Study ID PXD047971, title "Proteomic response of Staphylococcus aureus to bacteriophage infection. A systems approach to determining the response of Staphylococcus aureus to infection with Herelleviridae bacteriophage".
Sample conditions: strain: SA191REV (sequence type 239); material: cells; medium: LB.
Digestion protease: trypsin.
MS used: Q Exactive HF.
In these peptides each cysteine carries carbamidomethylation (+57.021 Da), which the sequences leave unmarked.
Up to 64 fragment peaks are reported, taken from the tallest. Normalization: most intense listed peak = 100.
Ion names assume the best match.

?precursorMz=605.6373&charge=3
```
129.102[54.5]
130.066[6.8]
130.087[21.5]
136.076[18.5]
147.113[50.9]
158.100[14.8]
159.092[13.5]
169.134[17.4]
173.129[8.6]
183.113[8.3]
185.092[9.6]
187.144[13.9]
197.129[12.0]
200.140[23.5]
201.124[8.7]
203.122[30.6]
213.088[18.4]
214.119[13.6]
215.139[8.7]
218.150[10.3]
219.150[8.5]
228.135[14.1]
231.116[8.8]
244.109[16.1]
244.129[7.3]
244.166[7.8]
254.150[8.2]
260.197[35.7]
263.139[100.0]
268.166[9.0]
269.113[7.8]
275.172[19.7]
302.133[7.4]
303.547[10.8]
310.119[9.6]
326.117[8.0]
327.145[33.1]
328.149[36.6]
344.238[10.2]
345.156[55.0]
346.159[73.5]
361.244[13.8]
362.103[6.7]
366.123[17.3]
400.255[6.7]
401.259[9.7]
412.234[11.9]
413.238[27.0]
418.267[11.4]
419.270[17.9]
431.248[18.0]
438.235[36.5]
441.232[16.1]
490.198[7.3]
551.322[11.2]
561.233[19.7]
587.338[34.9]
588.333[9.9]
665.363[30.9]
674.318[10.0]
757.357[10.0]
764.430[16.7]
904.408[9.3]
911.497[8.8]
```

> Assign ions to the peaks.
[(147.113, "y1 +K"), (218.150, "y2 +A"), (275.172, "y3 +G"), (438.235, "y4 +Y"), (551.322, "y5 +I"), (665.363, "y6 +N"), (764.430, "y7 +V"), (911.497, "y8 +F"), (244.129, "b2 +KD"), (490.198, "b4 +MD"), (561.233, "b5 +A"), (674.318, "b6 +L"), (904.408, "b8 +TE"), (129.102, "y1-H2O"), (130.087, "y1-NH3"), (200.140, "y2-H2O"), (201.124, "y2-NH3"), (757.357, "b7-H2O"), (362.103, "int. DMD"), (136.076, "imm. Y")]

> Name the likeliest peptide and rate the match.
KDMDALTEFVNIYGAK
Confidence: very strong, 99%
Alternatives: nothing close

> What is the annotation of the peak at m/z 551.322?
The ion y5 gives the peak at m/z 551.322; it corresponds to the last 5 residues (IYGAK), charge 1+.

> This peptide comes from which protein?
Aspartate--tRNA ligase (aspS, P67014), residues 339 to 354.

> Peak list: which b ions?
b2, b4, b5, b6 and b8.